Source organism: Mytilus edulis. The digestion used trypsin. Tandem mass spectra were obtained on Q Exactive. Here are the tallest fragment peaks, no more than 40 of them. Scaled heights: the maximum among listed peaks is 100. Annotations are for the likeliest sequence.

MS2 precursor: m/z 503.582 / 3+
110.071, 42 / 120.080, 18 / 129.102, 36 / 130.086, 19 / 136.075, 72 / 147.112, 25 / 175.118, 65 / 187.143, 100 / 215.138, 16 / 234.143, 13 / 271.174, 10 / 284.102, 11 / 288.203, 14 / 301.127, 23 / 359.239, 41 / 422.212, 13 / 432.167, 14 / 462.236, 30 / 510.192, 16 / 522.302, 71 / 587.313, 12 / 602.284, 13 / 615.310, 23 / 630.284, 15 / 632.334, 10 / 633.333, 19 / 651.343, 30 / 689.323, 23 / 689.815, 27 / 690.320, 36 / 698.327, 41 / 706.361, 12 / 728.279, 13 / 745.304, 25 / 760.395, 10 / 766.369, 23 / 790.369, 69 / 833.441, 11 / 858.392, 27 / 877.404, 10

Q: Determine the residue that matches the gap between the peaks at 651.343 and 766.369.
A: Delta = 115.026; match: aspartate (D) (residue mass 115.027).

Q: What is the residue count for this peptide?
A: A total of 12 residues.

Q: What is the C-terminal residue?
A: The residue is arginine (R).

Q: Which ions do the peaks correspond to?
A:
y1	175.118
y2	288.203
y3	359.239
y4	522.302
y5	651.343
y6	766.369
y11²⁺	698.327
b5	615.310
b7	858.392
y2-NH3	271.174
y5-H2O	633.333
y7-NH3	877.404
y11-H2O²⁺	689.323
y11-NH3²⁺	689.815
a5	587.313
immonium Y	136.075
y11-NH3²⁺ 13C	690.320

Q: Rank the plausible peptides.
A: ISREEQDEYAIR
ID confidence: 99%